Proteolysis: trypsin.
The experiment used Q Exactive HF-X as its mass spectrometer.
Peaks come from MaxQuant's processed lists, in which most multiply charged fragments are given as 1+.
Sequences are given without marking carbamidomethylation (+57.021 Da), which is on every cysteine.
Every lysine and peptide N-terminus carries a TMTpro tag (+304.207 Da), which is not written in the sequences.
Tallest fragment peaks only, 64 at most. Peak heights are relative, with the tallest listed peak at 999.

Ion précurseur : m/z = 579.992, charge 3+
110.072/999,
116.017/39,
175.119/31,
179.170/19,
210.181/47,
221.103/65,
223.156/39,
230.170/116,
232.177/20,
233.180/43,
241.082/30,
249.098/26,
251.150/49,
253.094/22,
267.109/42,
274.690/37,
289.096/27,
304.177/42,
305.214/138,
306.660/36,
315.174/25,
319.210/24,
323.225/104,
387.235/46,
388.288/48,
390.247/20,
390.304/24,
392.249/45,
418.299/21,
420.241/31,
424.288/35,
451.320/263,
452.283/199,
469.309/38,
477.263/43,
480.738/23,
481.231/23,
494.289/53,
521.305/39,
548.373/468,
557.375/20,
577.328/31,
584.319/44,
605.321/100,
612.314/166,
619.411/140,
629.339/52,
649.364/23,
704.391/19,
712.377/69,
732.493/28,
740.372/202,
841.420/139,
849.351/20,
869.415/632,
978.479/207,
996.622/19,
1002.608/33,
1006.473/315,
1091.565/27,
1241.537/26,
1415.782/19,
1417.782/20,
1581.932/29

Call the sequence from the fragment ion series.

At charge 3+, a precursor m/z of 579.992 gives a neutral mass of 1736.954 Da.

Take water plus a proton (19.018) as the start and read the y series from the C-terminus:
y1 451.320: +432.302 = K(+304.21)
y2 548.373: +97.053 = P
y3 619.411: +71.038 = A
y4 732.493: +113.082 = L/I
MH+ exceeds the last y ion by 1005.47, corresponding to a gap, left open

b ions read from the N-terminal end; the starting point is a proton (1.007):
b1 452.283: +451.276 = F with the terminal +304.21
b2 612.314: +160.031 = C(+57.02)
b3 740.372: +128.058 = Q
b4 869.415: +129.043 = E
b5 1006.473: +137.058 = H

Matched peptide: FCQEHLAPK. Calculated mass: 1736.953 Da. The mass differences alone cannot distinguish L from I.

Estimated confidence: 0.99
Fragment annotation: 451.320 is y1+ +K; 548.373 is y2+ +P; 274.690 is y2++; 619.411 is y3+ +A; 732.493 is y4+ +L; 452.283 is b1+ +F; 612.314 is b2+ +C; 740.372 is b3+ +Q; 869.415 is b4+ +E; 1006.473 is b5+ +H; 424.288 is a1+; 584.319 is a2+; 712.377 is a3+; 841.420 is a4+; 978.479 is a5+; 223.156 is internal-HL-CO; 249.098 is internal-EH-H2O; 251.150 is internal-HL; 267.109 is internal-EH; 289.096 is internal-CQ; 110.072 is Imm-H; 305.214 is cleaved tag